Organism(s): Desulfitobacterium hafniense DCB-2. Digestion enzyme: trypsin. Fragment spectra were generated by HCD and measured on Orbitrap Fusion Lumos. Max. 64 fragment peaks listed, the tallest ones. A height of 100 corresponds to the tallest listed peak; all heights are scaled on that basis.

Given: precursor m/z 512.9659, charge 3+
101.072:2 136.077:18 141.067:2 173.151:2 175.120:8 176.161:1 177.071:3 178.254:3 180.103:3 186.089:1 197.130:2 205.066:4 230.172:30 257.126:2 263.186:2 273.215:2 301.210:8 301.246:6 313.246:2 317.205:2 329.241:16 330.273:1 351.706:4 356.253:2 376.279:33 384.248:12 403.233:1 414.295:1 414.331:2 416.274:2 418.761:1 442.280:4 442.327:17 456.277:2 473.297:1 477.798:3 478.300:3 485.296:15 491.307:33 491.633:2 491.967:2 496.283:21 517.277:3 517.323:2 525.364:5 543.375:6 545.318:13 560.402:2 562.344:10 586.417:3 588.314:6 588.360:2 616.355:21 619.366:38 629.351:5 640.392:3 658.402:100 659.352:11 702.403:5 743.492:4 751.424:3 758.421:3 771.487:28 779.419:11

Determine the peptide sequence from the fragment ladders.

Charge 3+ and m/z 512.9659 put the neutral mass of the precursor at 1535.876 Da.

From a start of water plus a proton (19.018), the y ions read from the C-terminal end:
y1 376.279: +357.261 = K(+229.16)
y2 491.307: +115.028 = D
y3 562.344: +71.037 = A
y4 619.366: +57.022 = G
The last y ion falls 917.52 short of MH+, which corresponds to residues not identified by this step

Beginning at a proton (1.007), read the b ions from the N-terminus:
b1 329.241: +328.234 = V with the terminal +229.16
b2 442.327: +113.086 = L/I
b3 543.375: +101.048 = T
b4 658.402: +115.027 = D
b5 771.487: +113.085 = L/I

The complement of y 619.366 lies 147.04 from b 771.487: M(+15.99)

Match = [TMT6plex]-VLTDLM[Oxidation]GADK[TMT6plex], mass (calc.) = 1535.863 Da. These steps cannot tell L from I.

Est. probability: 99%
Ions assigned: 177.07 int(M[Oxidation]G-CO), 205.07 int(M[Oxidation]G), 230.17 cleaved tag, 301.25 a1, 329.24 b1, 376.28 y1, 414.33 a2, 442.33 b2, 473.30 y2-H2O, 491.31 y2, 491.63 prec-CH4SO³⁺, 491.97 prec-CH4SO³⁺+i, 525.36 b3-H2O, 543.38 b3, 545.32 y3-NH3, 562.34 y3, 619.37 y4, 640.39 b4-H2O, 658.40 b4, 702.40 y5-CH4SO, 743.49 a5, 771.49 b5
Further peaks fit a co-eluting peptide: [TMT6plex]-SVEAYVAANIDR (3+), giving 175.12 y1, 403.23 y3, 416.27 b2, 517.28 y4, 588.31 y5, 616.36 b4, 659.35 y6, 758.42 y7, 779.42 b5